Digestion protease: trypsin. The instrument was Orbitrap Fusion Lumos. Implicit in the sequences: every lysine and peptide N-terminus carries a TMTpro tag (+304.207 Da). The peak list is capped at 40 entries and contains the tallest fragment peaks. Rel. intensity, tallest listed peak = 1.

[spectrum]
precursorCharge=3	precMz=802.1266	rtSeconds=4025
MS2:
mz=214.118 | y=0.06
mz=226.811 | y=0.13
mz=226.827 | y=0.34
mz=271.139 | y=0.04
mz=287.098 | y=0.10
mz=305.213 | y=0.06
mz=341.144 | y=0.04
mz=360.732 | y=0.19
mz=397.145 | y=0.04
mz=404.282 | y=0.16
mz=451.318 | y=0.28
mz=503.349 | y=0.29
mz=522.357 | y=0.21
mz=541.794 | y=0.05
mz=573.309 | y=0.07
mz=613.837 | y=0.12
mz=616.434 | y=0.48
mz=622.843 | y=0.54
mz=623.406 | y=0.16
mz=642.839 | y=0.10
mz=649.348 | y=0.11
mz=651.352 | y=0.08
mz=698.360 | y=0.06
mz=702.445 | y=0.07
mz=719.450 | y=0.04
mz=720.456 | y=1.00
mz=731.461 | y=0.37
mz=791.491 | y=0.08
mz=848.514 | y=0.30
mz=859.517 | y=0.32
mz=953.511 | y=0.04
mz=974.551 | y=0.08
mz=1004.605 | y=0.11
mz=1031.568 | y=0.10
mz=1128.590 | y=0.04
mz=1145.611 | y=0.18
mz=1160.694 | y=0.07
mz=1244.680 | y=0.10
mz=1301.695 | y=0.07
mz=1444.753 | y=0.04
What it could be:
* VVIDQN(deam)GNVGVGVGAPTAK, probability 0.99
Error: -1.6 ppm
Intensity explained: 73%
Backbone bonds with an ion: 17 of 18
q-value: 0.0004
From protein: Cell wall surface anchor family protein (Bd1334, Q6MNC5)
Neutral mass: 2403.358 Da
Residues the ladder does not order: G12-V13
Matched peaks:
214.118: NV internal
271.139: GNV internal
287.098: N(deam)GN internal
305.213: cleaved tag
360.732: y4^2+
404.282: b1
451.318: y1
503.349: b2
522.357: y2
616.434: b3
623.406: y3
702.445: y4-H2O
720.456: y4
731.461: b4
791.491: y5
848.514: y6
859.517: b5
974.551: b6
1004.605: y8
1031.568: b7
1128.590: b8-NH3
1145.611: b8
1160.694: y10
1244.680: b9
1301.695: b10